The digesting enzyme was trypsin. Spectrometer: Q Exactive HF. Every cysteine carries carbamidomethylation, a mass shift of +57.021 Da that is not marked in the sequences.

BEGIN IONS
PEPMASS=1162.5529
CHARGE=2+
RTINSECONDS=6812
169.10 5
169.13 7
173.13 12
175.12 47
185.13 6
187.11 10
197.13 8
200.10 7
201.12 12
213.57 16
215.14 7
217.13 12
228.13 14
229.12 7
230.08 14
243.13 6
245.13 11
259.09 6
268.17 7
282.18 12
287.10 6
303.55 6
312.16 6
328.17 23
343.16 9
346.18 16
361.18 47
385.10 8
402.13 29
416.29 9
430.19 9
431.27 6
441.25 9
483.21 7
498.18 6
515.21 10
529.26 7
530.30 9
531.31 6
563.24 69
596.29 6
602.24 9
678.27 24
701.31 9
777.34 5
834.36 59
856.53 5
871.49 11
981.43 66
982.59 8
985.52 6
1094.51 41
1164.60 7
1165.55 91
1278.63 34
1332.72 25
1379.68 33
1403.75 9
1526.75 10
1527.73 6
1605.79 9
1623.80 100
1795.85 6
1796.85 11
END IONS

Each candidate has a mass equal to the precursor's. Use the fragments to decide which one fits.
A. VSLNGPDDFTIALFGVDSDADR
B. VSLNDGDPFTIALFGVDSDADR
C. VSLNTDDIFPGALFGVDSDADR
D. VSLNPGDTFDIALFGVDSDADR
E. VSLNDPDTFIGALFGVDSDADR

Answer: B
Matched b and y ions stand at 13 for A, 17 for B, 10 for C, 11 for D and 12 for E.

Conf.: almost certain, 99%
Matched peaks:
- 1623.80: y15
- 1165.55: y11
- 563.24: y5
- 981.43: y9
- 834.36: y8
- 175.12: y1
- 361.18: y3
- 1094.51: y10
- 1278.63: y12
- 1379.68: y13
- 402.13: NDGD internal
- 678.27: y6
- 328.17: PFT-H2O internal
- 346.18: PFT internal
- 228.13: LN internal
- 230.08: ND internal
- 282.18: b3-H2O
- 201.12: SL internal
- 217.13: PF-CO internal
- 173.13: SL-CO internal
- 245.13: PF internal
- 1796.85: y17 isotope
- 1526.75: y14
- 187.11: b2
- 343.16: LND internal
- 530.30: PFTIA internal
- 701.31: b7
- 1605.79: y15-H2O
- 430.19: SLND internal
- 197.13: TI-H2O internal
- 529.26: b5
- 215.14: TI internal
- 185.13: IA internal
- 1795.85: y17
- 287.10: NDG internal
- 777.34: y7
- 169.10: b2-H2O